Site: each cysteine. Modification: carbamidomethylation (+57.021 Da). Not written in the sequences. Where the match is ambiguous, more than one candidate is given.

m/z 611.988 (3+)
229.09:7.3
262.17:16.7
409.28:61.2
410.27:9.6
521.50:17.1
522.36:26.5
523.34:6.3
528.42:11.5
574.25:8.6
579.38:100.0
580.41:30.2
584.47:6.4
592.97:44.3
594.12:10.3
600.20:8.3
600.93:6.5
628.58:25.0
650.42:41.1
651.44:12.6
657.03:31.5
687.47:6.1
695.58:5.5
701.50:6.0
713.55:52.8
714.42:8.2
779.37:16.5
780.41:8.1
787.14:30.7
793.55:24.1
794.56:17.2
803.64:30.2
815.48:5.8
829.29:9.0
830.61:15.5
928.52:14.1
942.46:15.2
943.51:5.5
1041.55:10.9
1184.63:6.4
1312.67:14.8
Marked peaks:
262.17,y2 +SR
409.28,y3 +F
522.36,y4 +L
579.38,y5 +G
650.42,y6 +A
793.55,y7 +E[Methyl]
695.58,y12++
803.64,y14++ +SE
229.09,b2 +DL
574.25,b5 +SEE
687.47,b6 +L
815.48,b7 +Q
928.52,b8 +I
1041.55,b9 +L
521.50,b9++
1184.63,b10 +E[Methyl]
592.97,b10++
628.58,b11++ +A
1312.67,b12 +G
657.03,b12++
713.55,b13++ +L
787.14,b14++ +F
830.61,b15++ +S
410.27,y3 isotope
523.34,y4 isotope
580.41,y5 isotope
651.44,y6 isotope
Matches: {"DLSEELQILE[Methyl]AGLFSR": "good"}
Modifications: methylation on E10
Chemical formula: C81H132N20O28
Residues the ladder does not order: D1-L2, S3-E4

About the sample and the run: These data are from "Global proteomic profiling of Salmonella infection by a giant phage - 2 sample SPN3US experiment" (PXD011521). Proteins were proteolysed with trypsin. Note that the instrument was LTQ Orbitrap Velos. Low-resolution MS/MS; allow 0.5 m/z on fragment masses.